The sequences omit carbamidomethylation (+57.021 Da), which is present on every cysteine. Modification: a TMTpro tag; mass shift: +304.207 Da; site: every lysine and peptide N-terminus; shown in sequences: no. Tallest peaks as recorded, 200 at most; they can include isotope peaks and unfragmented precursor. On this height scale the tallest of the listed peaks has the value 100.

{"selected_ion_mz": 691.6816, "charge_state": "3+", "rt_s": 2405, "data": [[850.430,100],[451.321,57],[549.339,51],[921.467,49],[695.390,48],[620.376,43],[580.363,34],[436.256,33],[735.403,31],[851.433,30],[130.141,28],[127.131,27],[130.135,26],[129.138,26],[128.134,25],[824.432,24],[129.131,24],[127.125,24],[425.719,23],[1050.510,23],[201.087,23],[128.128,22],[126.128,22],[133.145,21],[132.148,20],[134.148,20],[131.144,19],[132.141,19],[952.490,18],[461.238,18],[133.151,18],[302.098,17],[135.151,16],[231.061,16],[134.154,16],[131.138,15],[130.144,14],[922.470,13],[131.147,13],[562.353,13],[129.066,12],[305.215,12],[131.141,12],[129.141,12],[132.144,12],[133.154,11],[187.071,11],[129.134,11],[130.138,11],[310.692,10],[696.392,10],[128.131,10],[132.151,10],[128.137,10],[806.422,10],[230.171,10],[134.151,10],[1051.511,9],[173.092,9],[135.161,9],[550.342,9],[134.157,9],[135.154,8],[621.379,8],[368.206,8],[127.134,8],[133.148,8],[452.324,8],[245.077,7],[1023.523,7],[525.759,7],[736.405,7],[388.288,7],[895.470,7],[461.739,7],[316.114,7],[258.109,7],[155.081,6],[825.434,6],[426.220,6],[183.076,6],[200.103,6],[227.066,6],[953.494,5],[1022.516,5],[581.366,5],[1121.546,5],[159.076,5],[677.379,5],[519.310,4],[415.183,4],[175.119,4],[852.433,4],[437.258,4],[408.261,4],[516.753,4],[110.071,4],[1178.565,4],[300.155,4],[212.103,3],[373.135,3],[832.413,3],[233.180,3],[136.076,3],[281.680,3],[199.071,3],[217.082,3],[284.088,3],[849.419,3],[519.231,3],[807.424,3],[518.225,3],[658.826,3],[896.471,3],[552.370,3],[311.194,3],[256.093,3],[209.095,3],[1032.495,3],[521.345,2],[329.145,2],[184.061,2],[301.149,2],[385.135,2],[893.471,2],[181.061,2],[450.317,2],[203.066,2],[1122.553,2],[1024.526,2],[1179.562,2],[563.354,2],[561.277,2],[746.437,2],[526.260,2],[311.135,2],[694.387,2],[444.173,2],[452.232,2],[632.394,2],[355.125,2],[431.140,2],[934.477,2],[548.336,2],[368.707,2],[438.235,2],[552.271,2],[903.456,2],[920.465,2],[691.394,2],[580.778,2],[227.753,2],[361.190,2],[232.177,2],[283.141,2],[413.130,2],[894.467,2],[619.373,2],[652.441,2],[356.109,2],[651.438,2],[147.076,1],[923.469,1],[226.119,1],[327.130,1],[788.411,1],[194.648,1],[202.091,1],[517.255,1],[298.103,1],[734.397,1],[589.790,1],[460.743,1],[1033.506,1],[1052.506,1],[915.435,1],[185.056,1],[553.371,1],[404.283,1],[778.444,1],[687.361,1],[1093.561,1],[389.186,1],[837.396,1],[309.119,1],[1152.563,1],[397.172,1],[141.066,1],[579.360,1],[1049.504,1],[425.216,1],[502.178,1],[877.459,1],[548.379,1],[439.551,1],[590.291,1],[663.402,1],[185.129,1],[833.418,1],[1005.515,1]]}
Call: MLADDAEAGAEDEK
Confidence in the match: very strong
Alternative assignments: none close
Mods: only the fixed ones
Error: +0.0 ppm
Matched intensity: 86%
Backbone bonds with an ion: 13 of 13
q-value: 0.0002
From protein: Zinc finger CCCH domain-containing protein 4 (ZC3H4, Q9UPT8)
Residues: 481-494
Precursor neutral mass: 2072.023 Da
Peak labels: 850.43 b5, 451.32 y1, 549.34 b2, 921.47 b6, 695.39 y3, 620.38 b3, 580.36 y2, 436.26 b1, 735.40 b4, 851.43 b5 isotope, 130.14 reporter ion, 127.13 reporter ion, 130.14 reporter ion, 129.14 reporter ion, 128.13 reporter ion, 824.43 y4, 129.13 reporter ion, 127.13 reporter ion, 1050.51 b7, 201.09 int AE, 128.13 reporter ion, 126.13 reporter ion, 133.15 reporter ion, 132.15 reporter ion, 134.15 reporter ion, 131.14 reporter ion, 132.14 reporter ion, 952.49 y6, 133.15 reporter ion, 302.10 int ADD, 135.15 reporter ion, 231.06 int DD, 134.15 reporter ion, 131.14 reporter ion, 130.14 reporter ion, 922.47 b6 isotope, 131.15 reporter ion, 562.35 y2-H2O, 129.07 int AG, 305.22 intact tag, 131.14 reporter ion, 129.14 reporter ion, 132.14 reporter ion, 133.15 reporter ion, 187.07 int AD, 129.13 reporter ion, 130.14 reporter ion, 696.39 y3 isotope, 128.13 reporter ion, 132.15 reporter ion, 128.14 reporter ion, 806.42 y4-H2O, 134.15 reporter ion, 1051.51 b7 isotope, 173.09 int AE-CO, 135.16 reporter ion, 550.34 b2 isotope, 134.16 reporter ion, 135.15 reporter ion, 621.38 b3 isotope, 127.13 reporter ion, 133.15 reporter ion, 452.32 y1 isotope, 245.08 int ED, 1023.52 y7, 736.41 b4 isotope, 895.47 y5, 316.11 int DAE, 258.11 int EAG, 825.43 y4 isotope, 183.08 int AE-H2O, 200.10 int AGA, 227.07 int ED-H2O, 953.49 y6 isotope, 1022.52 a7, 581.37 y2 isotope, 1121.55 b8, 159.08 int AD-CO, 677.38 y3-H2O, 415.18 int LADD, 852.43 b5 2nd isotope, 437.26 b1 isotope, 408.26 a1, 1178.57 b9, 300.16 int LAD, 373.14 int ADDA, 832.41 b5-H2O, 281.68 y2-H2O++, 217.08 int ED-CO, 807.42 y4-H2O isotope, 896.47 y5 isotope, 1032.50 b7-H2O, 521.35 a2, 329.15 int AEAG, 893.47 a6, 203.07 int DD-CO, 1122.55 b8 isotope, 1024.53 y7 isotope, 1179.56 b9 isotope, 563.35 y2-H2O isotope, 431.14 int DDAE, 934.48 y6-H2O, 903.46 b6-H2O, 894.47 a6 isotope, 923.47 b6 2nd isotope, 202.09 int AE isotope, 298.10 int DAE-H2O, 1033.51 b7-H2O isotope, 1052.51 b7 2nd isotope, 1152.56 y8, 877.46 y5-H2O, 185.13 int LA, 833.42 b5-H2O isotope, 1005.52 y7-H2O

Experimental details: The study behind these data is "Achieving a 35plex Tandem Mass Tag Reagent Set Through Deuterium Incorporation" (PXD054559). The sample was taken from Homo sapiens. Sample details: material: cells. Protease: trypsin. Frag. method: HCD.